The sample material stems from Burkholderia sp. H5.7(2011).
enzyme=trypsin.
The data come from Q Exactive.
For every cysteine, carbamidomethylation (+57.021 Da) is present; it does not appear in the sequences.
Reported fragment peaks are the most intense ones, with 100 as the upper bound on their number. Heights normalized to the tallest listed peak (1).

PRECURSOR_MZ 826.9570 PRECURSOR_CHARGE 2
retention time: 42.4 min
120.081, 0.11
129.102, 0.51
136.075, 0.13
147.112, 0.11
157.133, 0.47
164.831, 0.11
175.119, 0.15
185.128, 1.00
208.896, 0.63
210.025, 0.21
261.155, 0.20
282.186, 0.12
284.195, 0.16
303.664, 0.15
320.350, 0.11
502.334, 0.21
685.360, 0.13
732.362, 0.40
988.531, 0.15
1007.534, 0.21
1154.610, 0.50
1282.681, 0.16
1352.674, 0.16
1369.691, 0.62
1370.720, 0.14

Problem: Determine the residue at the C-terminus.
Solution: It is lysine (K).

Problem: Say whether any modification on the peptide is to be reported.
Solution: Nope.

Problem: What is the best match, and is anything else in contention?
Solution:
1) AIVSQFDQYVKLNK (almost certain)

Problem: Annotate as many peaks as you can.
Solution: 185.128 (b2) | 1369.691 (y11) | 129.102 (y1-H2O) | 1154.610 (y9) | 157.133 (a2) | 502.334 (y4) | 1007.534 (y8) | 261.155 (y2) | 284.195 (b3) | 1282.681 (y10) | 1352.674 (y11-NH3) | 136.075 (imm Y) | 685.360 (y11++) | 147.112 (y1) | 120.081 (imm F)